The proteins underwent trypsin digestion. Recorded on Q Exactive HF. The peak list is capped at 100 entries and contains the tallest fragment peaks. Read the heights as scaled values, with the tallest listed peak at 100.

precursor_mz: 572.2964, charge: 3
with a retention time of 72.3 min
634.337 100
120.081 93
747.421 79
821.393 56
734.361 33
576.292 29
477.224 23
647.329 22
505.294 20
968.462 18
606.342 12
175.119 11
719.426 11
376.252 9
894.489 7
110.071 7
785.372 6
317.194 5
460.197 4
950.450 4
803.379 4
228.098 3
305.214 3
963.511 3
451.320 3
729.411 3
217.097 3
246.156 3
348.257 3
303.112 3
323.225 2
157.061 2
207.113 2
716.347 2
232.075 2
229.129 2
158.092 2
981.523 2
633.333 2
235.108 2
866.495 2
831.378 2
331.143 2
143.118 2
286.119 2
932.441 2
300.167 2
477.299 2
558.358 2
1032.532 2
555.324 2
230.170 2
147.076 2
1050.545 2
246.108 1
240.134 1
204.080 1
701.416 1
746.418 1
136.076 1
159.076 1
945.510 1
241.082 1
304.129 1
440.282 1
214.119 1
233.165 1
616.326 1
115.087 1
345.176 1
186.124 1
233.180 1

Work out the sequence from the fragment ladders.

The neutral mass is 1713.867 Da for the 3+ precursor at m/z 572.2964.

y series (read from the C-terminus; start 19.018, water plus a proton):
y1 175.119: +156.101 = R
y2 246.156: +71.037 = A
y3 317.194: +71.038 = A
y4 477.224: +160.030 = C(+57.02)
y5 576.292: +99.068 = V
y6 647.329: +71.037 = A
y7 734.361: +87.032 = S
y8 821.393: +87.032 = S
y9 968.462: +147.069 = F
MH+ exceeds the last y ion by 746.41, corresponding to a stretch that the mass alone does not identify

b ladder as read from the N-terminus, with a proton (1.007) as the base:
b1 376.252: +375.245 = A with the terminal +304.21
b2 505.294: +129.042 = E
b3 634.337: +129.043 = E
b4 747.421: +113.084 = L/I
b5 894.489: +147.068 = F
b6 981.523: +87.034 = S

Matched peptide: [TMTpro]-AEELFSSAVC[Carbamidomethyl]AAR. Calculated mass: 1713.868 Da. Note that the steps do not separate L from I.

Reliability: near certain, 99%
Explained peaks:
634.337: b3
120.081: immonium F
747.421: b4
821.393: y8
734.361: y7
576.292: y5
477.224: y4
647.329: y6
505.294: b2
968.462: y9
606.342: a3
175.119: y1
719.426: a4
376.252: b1
894.489: b5
317.194: y3
460.197: y4-NH3
950.450: y9-H2O
803.379: y8-H2O
228.098: internal SSA-H2O
305.214: tag ion
963.511: b6-H2O
729.411: b4-H2O
217.097: internal FS-H2O
246.156: y2
348.257: a1
303.112: internal C[Carbamidomethyl]AA
207.113: internal FS-CO
716.347: y7-H2O
232.075: internal C[Carbamidomethyl]A
229.129: y2-NH3
158.092: y1-NH3
981.523: b6
235.108: internal FS
866.495: a5
331.143: internal AVC[Carbamidomethyl]
300.167: y3-NH3
477.299: a2
1050.545: b7-H2O
246.108: internal SSA
204.080: internal C[Carbamidomethyl]A-CO
159.076: internal SA
616.326: b3-H2O
345.176: internal SSAV